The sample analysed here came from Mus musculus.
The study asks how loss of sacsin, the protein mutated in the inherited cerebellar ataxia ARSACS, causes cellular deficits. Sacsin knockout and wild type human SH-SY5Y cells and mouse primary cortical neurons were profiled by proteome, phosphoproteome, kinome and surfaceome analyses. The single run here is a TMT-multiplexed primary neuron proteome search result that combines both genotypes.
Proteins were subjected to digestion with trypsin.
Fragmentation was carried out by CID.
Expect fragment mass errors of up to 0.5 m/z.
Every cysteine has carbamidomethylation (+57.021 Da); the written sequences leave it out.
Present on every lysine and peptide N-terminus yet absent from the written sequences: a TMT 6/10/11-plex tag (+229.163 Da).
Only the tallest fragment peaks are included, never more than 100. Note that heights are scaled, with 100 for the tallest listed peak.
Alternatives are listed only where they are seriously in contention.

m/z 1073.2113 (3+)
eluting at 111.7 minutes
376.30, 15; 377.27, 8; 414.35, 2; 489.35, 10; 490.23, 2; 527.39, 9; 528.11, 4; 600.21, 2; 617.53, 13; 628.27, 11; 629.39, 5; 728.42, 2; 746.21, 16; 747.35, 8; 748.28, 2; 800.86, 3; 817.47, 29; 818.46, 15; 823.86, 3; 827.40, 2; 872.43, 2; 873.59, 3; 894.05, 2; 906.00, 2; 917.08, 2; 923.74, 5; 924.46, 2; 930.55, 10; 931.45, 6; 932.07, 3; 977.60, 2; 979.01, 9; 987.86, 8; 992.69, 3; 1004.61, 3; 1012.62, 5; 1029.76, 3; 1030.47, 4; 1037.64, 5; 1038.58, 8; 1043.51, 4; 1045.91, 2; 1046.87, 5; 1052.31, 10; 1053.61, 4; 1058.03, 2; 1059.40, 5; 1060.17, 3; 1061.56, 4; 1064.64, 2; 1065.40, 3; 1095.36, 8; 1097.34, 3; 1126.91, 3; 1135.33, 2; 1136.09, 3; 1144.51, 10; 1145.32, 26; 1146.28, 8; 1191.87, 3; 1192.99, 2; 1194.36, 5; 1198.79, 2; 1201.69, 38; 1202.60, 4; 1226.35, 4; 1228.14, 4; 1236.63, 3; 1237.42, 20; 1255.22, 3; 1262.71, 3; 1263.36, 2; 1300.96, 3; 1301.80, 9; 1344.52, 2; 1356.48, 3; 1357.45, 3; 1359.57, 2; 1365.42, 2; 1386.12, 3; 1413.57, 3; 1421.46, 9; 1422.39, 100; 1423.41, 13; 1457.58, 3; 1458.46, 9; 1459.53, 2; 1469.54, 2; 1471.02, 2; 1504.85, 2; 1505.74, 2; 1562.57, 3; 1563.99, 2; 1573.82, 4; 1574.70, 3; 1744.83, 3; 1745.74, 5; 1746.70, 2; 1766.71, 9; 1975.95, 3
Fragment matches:
376.30	y1
414.35	b2
489.35	y2
490.23	y2 isotope
527.39	b3
617.53	y3
628.27	b4
629.39	b4 isotope
728.42	y4-H2O
817.47	y5
818.46	y5 isotope
930.55	y6
931.45	y6 isotope
979.01	b16-H2O++
1012.62	y7-NH3
1029.76	y7
1037.64	b17++
1052.31	y17-H2O++ or y17-NH3++
1095.36	b18++
1144.51	b19++ or y8
1236.63	b21++
1421.46	b24++
1744.83	b14
Peptide call: ALLTPQDEECADGDTEVDVIAEQLK [0.99]
Formula: C131[13C]8H227N31[15N]2O51S | Monoisotopic mass: 3216.6113 Da | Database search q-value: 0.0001 | Organism: Mus musculus | Precursor neutral mass: 3216.612 Da | Stretches of unproven order: A1-L2, P5-D14, T15-V17